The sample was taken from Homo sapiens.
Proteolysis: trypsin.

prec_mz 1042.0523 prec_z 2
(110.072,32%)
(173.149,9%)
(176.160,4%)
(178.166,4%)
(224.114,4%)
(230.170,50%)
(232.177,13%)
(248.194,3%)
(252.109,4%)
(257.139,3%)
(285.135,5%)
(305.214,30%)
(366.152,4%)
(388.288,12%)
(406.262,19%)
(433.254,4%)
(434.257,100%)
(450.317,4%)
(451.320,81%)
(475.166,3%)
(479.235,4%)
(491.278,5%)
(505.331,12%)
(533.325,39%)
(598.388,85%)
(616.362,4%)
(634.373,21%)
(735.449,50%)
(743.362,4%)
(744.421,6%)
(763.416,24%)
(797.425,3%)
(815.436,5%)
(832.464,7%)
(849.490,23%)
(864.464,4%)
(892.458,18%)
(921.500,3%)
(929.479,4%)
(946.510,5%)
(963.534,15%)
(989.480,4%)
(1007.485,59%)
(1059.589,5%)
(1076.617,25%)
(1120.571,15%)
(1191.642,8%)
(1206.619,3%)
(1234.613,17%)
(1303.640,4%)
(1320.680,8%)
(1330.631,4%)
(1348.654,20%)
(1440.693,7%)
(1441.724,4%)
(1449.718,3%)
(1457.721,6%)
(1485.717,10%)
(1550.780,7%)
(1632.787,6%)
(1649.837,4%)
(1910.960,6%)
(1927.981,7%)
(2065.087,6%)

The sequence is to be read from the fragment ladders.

Precursor: m/z 1042.0523; charge: 2+; neutral mass: 2082.090 Da.

y series (read from the C-terminus; start 19.018, water plus a proton):
y1 451.320: +432.302 = K(+304.21)
y2 598.388: +147.068 = F
y3 735.449: +137.061 = H
y4 849.490: +114.041 = N
y5 963.534: +114.044 = N
y6 1076.617: +113.083 = L/I
y7 1191.642: +115.025 = D
y8 1320.680: +129.038 = E
y9 1449.718: +129.038 = E
y10 1550.780: +101.062 = T
y11 1649.837: +99.057 = V
Mass difference, last y ion to MH+: 433.26 = E with the terminal +304.21

b series from the N-terminal end, starting value H+ (1.007):
b1 434.257: +433.250 = E with the terminal +304.21
b2 533.325: +99.068 = V
b3 634.373: +101.048 = T
b4 763.416: +129.043 = E
b5 892.458: +129.042 = E
b6 1007.485: +115.027 = D
b7 1120.571: +113.086 = L/I
b8 1234.613: +114.042 = N
b9 1348.654: +114.041 = N
b10 1485.717: +137.063 = H
b11 1632.787: +147.070 = F
Final b -> MH+ less water: 432.30 = K(+304.21)

We match the spectrum to [+304.2071]-EVTEEDLNNHFK[+304.2071], calculated mass 2082.088 Da. Caveat: nothing in these steps tells L from I.

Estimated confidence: high
Assignments: 110.072 [imm H], 224.114 [internal-NH-CO], 252.109 [internal-NH], 257.139 [internal-HF-CO], 285.135 [internal-HF], 305.214 [cleaved tag], 366.152 [internal-NNH], 406.262 [a1], 434.257 [b1], 451.320 [y1], 475.166 [internal-TEED], 479.235 [internal-LNNH], 505.331 [a2], 533.325 [b2], 598.388 [y2], 616.362 [b3-H2O], 634.373 [b3], 735.449 [y3], 743.362 [b10++], 763.416 [b4], 832.464 [y4-NH3], 849.490 [y4], 864.464 [a5], 892.458 [b5], 946.510 [y5-NH3], 963.534 [y5], 989.480 [b6-H2O], 1007.485 [b6], 1059.589 [y6-NH3], 1076.617 [y6], 1120.571 [b7], 1191.642 [y7], 1206.619 [a8], 1234.613 [b8], 1320.680 [y8], 1348.654 [b9], 1449.718 [y9], 1457.721 [a10], 1485.717 [b10], 1550.780 [y10], 1632.787 [b11], 1649.837 [y11]